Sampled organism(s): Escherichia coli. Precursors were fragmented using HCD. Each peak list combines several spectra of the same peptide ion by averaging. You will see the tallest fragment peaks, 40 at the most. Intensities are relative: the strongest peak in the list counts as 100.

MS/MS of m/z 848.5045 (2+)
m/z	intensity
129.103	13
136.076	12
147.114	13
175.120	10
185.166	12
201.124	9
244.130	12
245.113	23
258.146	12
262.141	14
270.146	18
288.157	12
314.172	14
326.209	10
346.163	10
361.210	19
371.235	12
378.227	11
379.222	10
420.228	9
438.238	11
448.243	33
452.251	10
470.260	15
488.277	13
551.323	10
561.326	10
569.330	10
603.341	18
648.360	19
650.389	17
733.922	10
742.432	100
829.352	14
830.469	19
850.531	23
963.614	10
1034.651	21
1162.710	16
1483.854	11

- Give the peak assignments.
  - y1, 175.12
- y7, 850.53
- y8, 963.61
- y9, 1034.65
- y10, 1162.71
- y11(2+), 650.39
- y13, 1483.85
- y13(2+), 742.43
- y13-NH3(2+), 733.92
- a2, 185.17

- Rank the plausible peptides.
  LVPSHQAIHLLQIAR (confidence 99%)